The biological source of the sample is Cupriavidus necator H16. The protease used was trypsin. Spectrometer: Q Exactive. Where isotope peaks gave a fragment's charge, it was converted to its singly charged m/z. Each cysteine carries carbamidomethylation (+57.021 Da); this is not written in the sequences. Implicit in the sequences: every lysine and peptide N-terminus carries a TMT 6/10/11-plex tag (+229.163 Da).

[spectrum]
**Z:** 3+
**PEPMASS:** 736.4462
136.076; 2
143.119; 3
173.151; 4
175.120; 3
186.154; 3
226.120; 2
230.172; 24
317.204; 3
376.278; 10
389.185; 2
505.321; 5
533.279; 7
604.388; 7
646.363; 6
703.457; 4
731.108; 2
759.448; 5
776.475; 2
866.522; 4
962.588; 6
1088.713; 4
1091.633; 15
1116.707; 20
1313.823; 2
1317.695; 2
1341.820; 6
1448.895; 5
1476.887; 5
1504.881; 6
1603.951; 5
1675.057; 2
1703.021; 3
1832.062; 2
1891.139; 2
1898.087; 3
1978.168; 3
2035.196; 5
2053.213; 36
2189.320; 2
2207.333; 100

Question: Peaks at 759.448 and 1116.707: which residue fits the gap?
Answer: Spacing 357.259 -> lysine (K) with a TMT 6/10/11-plex tag, residue mass 357.258.

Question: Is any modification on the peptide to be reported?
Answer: No, nothing to report.

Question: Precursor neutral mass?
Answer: By the relation M = (m/z − 1.00728) × 3, M is 2206.317 Da.

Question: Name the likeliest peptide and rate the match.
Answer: SSEIIKPQYVVEK
Chance of being right: 99%

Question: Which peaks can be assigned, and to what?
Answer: 2207.333 (p); 230.172 (whole tag); 1116.707 (b6); 1091.633 (y7); 376.278 (y1); 533.279 (b3); 604.388 (y3); 1341.820 (b8); 646.363 (b4); 1504.881 (b9); 505.321 (y2); 1476.887 (a9); 1603.951 (b10); 759.448 (b5); 1448.895 (y8); 703.457 (y4); 866.522 (y5); 1088.713 (a6); 1703.021 (b11); 317.204 (b1); 1313.823 (a8); 1832.062 (b12); 389.185 (int PQY); 136.076 (immonium Y); 1891.139 (y12); 1675.057 (y10)

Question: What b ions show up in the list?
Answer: b1, b3, b4, b5, b6, b8, b9, b10, b11 and b12.

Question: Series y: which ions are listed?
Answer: y1, y2, y3, y4, y5, y7, y8, y10 and y12.

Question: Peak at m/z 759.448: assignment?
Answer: The m/z 759.448 peak is b5, meaning the first 5 residues (SSEII), charge 1+.

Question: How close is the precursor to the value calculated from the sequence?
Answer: The deviation from the calculated m/z of 736.4467 is -0.6 ppm.